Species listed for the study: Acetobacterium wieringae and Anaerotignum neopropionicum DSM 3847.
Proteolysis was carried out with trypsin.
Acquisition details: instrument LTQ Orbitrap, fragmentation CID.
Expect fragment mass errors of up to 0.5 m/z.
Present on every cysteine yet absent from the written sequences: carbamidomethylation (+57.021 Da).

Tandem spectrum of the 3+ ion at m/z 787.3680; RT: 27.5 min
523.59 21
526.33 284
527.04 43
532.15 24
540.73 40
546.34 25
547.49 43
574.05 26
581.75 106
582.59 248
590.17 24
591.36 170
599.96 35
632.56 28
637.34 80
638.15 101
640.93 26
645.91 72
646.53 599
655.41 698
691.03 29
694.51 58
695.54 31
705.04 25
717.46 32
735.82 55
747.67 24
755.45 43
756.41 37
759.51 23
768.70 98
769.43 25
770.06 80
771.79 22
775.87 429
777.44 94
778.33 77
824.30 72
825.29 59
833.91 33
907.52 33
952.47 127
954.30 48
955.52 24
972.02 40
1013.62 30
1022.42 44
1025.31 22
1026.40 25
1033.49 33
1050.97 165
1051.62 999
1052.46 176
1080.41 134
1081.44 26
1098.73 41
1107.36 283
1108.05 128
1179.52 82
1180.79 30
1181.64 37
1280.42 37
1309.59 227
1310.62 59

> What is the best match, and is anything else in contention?
HPPSFEEQQTQPEMFETGIK, secure

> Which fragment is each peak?
ion	m/z
y9+	1051.62
b11++	655.41
b11-H2O++	646.53
y9++	526.33
b19++	1107.36
b10-H2O++ or b10-NH3++	582.59
b11+	1309.59
y9+ isotope	1052.46
b10++	591.36
b18++	1050.97
b9+	1080.41
b8+	952.47
y13++ or b13++	768.70
y10+	1179.52
b7+	824.30
b11+ isotope	1310.62
y8+	954.30
b17++	1022.42
b10+	1181.64
y9-H2O+	1033.49
b15++	907.52
b9+ isotope	1081.44
y11++	640.93
y12++	705.04

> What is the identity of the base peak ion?
The ion at m/z 1051.62 is y9+, corresponding to the last 9 residues (PEMFETGIK), charge 1+.

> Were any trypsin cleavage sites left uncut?
None present.